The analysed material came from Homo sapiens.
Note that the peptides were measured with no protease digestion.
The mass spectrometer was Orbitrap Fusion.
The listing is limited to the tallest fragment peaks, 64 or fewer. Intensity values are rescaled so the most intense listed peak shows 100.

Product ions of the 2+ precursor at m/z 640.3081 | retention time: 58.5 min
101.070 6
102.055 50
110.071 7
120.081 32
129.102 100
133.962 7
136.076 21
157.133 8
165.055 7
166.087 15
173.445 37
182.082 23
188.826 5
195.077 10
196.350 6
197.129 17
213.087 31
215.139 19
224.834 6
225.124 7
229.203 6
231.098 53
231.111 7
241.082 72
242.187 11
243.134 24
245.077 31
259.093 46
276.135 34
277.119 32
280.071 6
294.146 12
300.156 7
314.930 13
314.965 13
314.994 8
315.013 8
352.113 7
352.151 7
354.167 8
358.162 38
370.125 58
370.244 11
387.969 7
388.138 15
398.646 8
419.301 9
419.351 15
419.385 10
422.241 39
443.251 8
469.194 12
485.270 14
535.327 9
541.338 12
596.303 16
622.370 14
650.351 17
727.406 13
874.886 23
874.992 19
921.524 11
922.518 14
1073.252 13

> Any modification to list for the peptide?
No reportable modification.

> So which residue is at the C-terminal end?
F, phenylalanine.

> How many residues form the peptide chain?
Length: 10 residues.

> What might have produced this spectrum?
EEELEDIKQF, almost certain

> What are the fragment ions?
m/z 166.087: y1
m/z 294.146: y2
m/z 422.241: y3
m/z 535.327: y4
m/z 650.351: y5
m/z 259.093: b2
m/z 388.138: b3
m/z 276.135: y2-H2O
m/z 277.119: y2-NH3
m/z 241.082: b2-H2O
m/z 370.125: b3-H2O
m/z 102.055: a1
m/z 231.098: a2
m/z 358.162: LED internal
m/z 370.244: IKQ internal
m/z 485.270: DIKQ internal
m/z 101.070: imm(Q)
m/z 120.081: imm(F)

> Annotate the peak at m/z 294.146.
The ion observed at m/z 294.146 is y2. It represents the last 2 residues (QF), charge 1+.

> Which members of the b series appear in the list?
b2 and b3.